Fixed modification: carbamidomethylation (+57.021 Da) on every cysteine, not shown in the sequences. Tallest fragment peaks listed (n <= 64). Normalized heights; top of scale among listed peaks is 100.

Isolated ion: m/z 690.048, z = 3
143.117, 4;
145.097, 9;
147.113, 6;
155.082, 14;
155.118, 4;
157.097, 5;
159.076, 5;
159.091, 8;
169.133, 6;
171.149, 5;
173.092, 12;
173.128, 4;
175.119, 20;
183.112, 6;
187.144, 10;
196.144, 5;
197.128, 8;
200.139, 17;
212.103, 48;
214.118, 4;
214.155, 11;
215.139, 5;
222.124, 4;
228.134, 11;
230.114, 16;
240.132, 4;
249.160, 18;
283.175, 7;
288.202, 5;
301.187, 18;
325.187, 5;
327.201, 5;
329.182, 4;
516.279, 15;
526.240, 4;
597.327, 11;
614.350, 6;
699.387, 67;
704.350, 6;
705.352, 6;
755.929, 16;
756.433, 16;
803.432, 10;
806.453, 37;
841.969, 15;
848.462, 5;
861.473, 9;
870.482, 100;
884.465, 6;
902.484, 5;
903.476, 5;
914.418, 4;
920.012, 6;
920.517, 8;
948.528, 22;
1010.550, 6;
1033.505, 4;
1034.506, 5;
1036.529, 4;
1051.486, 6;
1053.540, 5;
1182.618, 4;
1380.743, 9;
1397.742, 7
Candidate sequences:
* ATGVGATLPTGQLSSIPWRR (90%)
Intensity explained: 70%; Protein match: MHD domain-containing protein (DPMN_056118, A0A9D4HR79)
Peaks accounted for:
143.117, 4 [?];
145.097, 9 [a2];
147.113, 6 [?];
155.082, 14 [b2-H2O];
155.118, 4 [?];
157.097, 5 [GV internal];
159.076, 5 [TG internal];
159.091, 8 [immonium W];
169.133, 6 [?];
171.149, 5 [?];
173.092, 12 [b2];
173.128, 4 [?];
175.119, 20 [y1];
183.112, 6 [?];
187.144, 10 [TL-CO internal];
196.144, 5 [?];
197.128, 8 [TL-H2O internal];
200.139, 17 [?];
212.103, 48 [b3-H2O];
214.118, 4 [GVG internal];
214.155, 11 [?];
215.139, 5 [TL internal];
222.124, 4 [?];
228.134, 11 [VGA internal];
230.114, 16 [b3];
240.132, 4 [?];
249.160, 18 [?];
283.175, 7 [?];
288.202, 5 [?];
301.187, 18 [a4];
325.187, 5 [?];
327.201, 5 [?];
329.182, 4 [b4];
516.279, 15 [?];
526.240, 4 [?];
597.327, 11 [y4-NH3];
614.350, 6 [y4];
699.387, 67 [y12²⁺];
704.350, 6 [?];
705.352, 6 [?];
755.929, 16 [y13²⁺];
756.433, 16 [y13²⁺ iso1];
803.432, 10 [?];
806.453, 37 [y14²⁺];
841.969, 15 [y15²⁺];
848.462, 5 [?];
861.473, 9 [y16-H2O²⁺];
870.482, 100 [y16²⁺];
884.465, 6 [?];
902.484, 5 [?];
903.476, 5 [?];
914.418, 4 [?];
920.012, 6 [y17²⁺];
920.517, 8 [y17²⁺ iso1];
948.528, 22 [y18²⁺];
1010.550, 6 [?];
1033.505, 4 [?];
1034.506, 5 [?];
1036.529, 4 [?];
1051.486, 6 [?];
1053.540, 5 [?];
1182.618, 4 [?];
1380.743, 9 [y12-NH3];
1397.742, 7 [?]

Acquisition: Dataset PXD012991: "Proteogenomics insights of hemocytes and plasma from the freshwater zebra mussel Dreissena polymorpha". Sample organism: Dreissena polymorpha. Proteogenomic study of zebra mussel hemolymph combining RNA-seq-derived protein databases with shotgun proteomics to discover immune proteins in hemocytes and plasma. Four hemolymph-derived protein samples were analysed. enzyme=trypsin. Spectra from Q Exactive.